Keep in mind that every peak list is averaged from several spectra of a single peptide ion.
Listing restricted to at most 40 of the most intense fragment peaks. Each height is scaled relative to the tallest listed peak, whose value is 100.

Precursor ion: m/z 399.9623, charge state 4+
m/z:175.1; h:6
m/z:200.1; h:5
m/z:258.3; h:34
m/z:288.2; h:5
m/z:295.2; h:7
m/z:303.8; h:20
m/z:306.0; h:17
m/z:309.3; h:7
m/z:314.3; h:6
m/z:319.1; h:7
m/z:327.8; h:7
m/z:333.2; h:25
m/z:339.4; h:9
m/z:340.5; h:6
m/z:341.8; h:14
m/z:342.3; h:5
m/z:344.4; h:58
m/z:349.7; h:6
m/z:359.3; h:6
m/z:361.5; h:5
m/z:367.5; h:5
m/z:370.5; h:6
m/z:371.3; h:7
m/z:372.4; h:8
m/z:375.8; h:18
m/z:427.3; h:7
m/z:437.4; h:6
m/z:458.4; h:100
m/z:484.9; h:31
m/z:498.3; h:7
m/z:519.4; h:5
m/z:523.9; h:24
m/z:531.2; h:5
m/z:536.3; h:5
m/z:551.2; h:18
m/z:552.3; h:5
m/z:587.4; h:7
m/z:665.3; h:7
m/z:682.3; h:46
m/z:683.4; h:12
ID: SHVINMLDGDALRR [good, 90%]
Calculated monoisotopic mass: 1595.8202 Da
Share of listed intensity explained: 61%
Cleavages seen: 6 of 13
Taxon: Escherichia coli
Fragment annotation:
m/z:175.1; h:6; id:y1
m/z:200.1; h:5; id:?
m/z:258.3; h:34; id:y4^2+
m/z:288.2; h:5; id:?
m/z:295.2; h:7; id:?
m/z:303.8; h:20; id:?
m/z:306.0; h:17; id:y8^3+ or b3-H2O
m/z:309.3; h:7; id:?
m/z:314.3; h:6; id:?
m/z:319.1; h:7; id:?
m/z:327.8; h:7; id:?
m/z:333.2; h:25; id:?
m/z:339.4; h:9; id:?
m/z:340.5; h:6; id:?
m/z:341.8; h:14; id:b6^2+
m/z:342.3; h:5; id:?
m/z:344.4; h:58; id:y6^2+
m/z:349.7; h:6; id:?
m/z:359.3; h:6; id:?
m/z:361.5; h:5; id:?
m/z:367.5; h:5; id:?
m/z:370.5; h:6; id:?
m/z:371.3; h:7; id:?
m/z:372.4; h:8; id:?
m/z:375.8; h:18; id:?
m/z:427.3; h:7; id:y3-NH3
m/z:437.4; h:6; id:b4
m/z:458.4; h:100; id:y8^2+
m/z:484.9; h:31; id:?
m/z:498.3; h:7; id:?
m/z:519.4; h:5; id:?
m/z:523.9; h:24; id:y9^2+
m/z:531.2; h:5; id:?
m/z:536.3; h:5; id:?
m/z:551.2; h:18; id:b5
m/z:552.3; h:5; id:b5 isotope
m/z:587.4; h:7; id:?
m/z:665.3; h:7; id:b6-NH3
m/z:682.3; h:46; id:b6
m/z:683.4; h:12; id:b6 isotope

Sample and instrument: Origin (species): Escherichia coli. Fragmentation was carried out by CID. The fragment scans are low resolution (about ±0.5 m/z).